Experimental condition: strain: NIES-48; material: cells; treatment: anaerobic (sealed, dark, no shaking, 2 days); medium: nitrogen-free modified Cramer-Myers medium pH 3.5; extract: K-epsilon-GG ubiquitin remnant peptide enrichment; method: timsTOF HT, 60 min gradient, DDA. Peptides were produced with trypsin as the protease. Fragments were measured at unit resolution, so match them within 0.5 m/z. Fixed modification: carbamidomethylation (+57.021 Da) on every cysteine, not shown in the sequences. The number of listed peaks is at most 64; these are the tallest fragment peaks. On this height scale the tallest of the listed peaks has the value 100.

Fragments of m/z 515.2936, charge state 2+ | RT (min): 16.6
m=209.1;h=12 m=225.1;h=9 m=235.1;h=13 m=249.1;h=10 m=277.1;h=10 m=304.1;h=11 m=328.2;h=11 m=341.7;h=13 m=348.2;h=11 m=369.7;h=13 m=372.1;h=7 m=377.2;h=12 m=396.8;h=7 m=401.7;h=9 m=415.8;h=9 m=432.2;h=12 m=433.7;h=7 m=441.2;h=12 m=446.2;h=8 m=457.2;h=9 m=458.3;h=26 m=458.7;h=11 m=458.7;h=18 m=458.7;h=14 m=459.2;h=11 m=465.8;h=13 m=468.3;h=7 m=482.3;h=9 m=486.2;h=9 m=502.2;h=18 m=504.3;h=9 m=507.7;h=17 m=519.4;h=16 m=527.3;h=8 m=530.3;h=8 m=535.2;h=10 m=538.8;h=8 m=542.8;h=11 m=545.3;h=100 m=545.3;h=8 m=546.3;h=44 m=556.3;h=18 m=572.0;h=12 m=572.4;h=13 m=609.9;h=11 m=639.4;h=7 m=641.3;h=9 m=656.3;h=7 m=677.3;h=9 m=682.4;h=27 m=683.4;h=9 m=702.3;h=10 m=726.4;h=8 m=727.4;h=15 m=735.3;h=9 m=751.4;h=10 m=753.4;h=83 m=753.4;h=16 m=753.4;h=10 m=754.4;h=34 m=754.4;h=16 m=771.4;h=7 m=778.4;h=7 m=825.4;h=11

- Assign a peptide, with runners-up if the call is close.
  IYAHSLIGR, probability 0.99

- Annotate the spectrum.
  545.3: y5
753.4: y7
682.4: y6
458.3: y4
458.7: y8++
341.7: y6++
377.2: y7++
328.2: y3-NH3
348.2: b3
249.1: a2
277.1: b2
683.4: y6 isotope
527.3: y5-H2O
468.3: b4-NH3

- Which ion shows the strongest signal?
  mz=545.3; ion=y5; description=the last 5 residues (SLIGR), charge 1+

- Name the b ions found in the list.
  b2 and b3.